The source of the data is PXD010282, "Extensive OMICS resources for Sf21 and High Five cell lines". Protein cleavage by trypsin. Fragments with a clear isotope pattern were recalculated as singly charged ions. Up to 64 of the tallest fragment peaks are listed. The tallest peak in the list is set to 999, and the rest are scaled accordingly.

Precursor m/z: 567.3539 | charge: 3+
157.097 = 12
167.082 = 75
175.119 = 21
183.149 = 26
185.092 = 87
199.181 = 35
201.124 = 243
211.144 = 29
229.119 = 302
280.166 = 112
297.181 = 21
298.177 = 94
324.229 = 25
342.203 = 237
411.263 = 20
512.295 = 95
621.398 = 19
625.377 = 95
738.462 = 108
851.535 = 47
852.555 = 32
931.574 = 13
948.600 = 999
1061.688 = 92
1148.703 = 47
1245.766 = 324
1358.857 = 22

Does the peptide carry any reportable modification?
No, none to report.

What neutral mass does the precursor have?
Taking the proton mass 1.00728 off the m/z and then multiplying by 3 gives 1699.040 Da.

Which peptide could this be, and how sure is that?
DLLIPSLPLLISHIR
Probability correct: 0.99
Also possible: none in contention

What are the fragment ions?
157.097 is int(PS-CO), 167.082 is int(PS-H2O), 175.119 is y1, 183.149 is int(IP-CO), 185.092 is int(PS), 201.124 is a2, 211.144 is int(IP), 229.119 is b2, 280.166 is int(IPS-H2O), 298.177 is int(IPS), 324.229 is int(LIP), 342.203 is b3, 411.263 is int(LIPS), 512.295 is y4, 621.398 is int(PSLPLL), 625.377 is y5, 738.462 is y6, 931.574 is y8-NH3, 948.600 is y8, 1061.688 is y9, 1148.703 is y10, 1245.766 is y11, 1358.857 is y12

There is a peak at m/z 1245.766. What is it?
m/z: 1245.766 | Ion: y11 | Description: the last 11 residues (PSLPLLISHIR), charge 1+

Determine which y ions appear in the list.
y1, y4, y5, y6, y8, y9, y10, y11 and y12.

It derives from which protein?
Exportin-2 (LOC113494292, A0A7E5VJ98, Trichoplusia ni), residues 500 to 514.